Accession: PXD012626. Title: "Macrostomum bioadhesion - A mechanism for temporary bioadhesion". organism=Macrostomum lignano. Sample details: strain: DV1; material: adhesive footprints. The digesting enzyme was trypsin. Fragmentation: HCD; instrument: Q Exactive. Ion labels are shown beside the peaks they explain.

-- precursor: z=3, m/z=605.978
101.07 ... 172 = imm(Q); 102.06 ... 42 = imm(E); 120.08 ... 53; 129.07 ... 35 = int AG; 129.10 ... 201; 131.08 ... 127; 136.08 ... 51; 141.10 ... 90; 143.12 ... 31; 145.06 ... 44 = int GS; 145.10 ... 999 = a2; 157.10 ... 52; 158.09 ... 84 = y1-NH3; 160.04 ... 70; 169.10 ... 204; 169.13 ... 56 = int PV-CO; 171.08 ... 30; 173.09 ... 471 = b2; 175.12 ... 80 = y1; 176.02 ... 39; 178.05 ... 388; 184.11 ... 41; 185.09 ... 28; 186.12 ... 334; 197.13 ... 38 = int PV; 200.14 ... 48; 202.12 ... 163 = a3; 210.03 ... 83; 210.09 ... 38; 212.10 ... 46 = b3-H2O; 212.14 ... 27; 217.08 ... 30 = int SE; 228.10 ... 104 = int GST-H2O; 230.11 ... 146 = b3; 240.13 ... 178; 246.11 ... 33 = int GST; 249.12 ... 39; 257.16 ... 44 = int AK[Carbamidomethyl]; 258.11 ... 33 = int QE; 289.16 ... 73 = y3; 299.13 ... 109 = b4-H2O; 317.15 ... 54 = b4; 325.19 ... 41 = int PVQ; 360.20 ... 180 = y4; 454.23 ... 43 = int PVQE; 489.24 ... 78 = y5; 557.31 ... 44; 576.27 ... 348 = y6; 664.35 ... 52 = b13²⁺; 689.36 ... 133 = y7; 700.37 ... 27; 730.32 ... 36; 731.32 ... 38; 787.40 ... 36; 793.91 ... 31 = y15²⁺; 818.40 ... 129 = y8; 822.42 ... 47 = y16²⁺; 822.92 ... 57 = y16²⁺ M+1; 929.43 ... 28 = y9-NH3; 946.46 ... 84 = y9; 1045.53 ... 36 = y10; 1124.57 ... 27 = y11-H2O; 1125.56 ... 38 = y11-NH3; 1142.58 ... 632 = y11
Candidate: TAGSTAK[Carbamidomethyl]PVQEISEAGGR
Est. probability: 0.75
Measured neutral mass: 1814.912 Da